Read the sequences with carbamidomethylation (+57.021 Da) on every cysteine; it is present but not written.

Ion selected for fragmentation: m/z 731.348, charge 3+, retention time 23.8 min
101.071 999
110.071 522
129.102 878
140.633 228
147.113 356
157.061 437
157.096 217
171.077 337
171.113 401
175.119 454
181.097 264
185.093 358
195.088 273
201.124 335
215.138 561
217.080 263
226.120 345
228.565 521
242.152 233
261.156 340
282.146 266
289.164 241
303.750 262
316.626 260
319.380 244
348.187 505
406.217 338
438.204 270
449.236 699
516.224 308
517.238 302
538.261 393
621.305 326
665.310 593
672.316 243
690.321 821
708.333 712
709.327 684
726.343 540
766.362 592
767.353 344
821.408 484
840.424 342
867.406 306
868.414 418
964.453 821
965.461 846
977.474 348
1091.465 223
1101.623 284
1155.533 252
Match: ELGHTTSLQSSSPTTTDTSNK, 99%
Modified residues: none | Theoretical neutral mass: 2191.0240 Da | Intensity explained: 51% | Bond coverage: 10 of 20 | Measured neutral mass: 2191.022 Da | Order not shown by the fragments: E1-T5, T6-S7, L8-S12, T16-D17
Ion assignments:
ion	m/z
Imm-Q	101.07
Imm-H	110.07
y1-H2O	129.10
y1	147.11
a2	215.14
y2	261.16
b3-H2O	282.15
y3	348.19
y4	449.24
y10-H2O^2	517.24
b5	538.26
b6-H2O	621.31
y6	665.31
b7-H2O	708.33
b7	726.34
y7	766.36
b8-H2O	821.41
y8	867.41
y9	964.45
y9+i	965.46

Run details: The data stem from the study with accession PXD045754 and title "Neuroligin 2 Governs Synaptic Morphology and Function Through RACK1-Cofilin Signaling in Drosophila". This one is from Drosophila melanogaster. The study asks how Drosophila Neuroligin 2 (DNlg2) controls F-actin assembly at the neuromuscular junction. Mass spectrometry was used to find DNlg2-interacting proteins. One experiment used GFP-Trap pull-down of EGFP-tagged DNlg2 against a GFP-only control. The other used GST pull-downs of the extracellular and intracellular DNlg2 fragments incubated with adult fly head lysate. The sample was digested using trypsin. MS/MS on Q Exactive, fragmentation by HCD.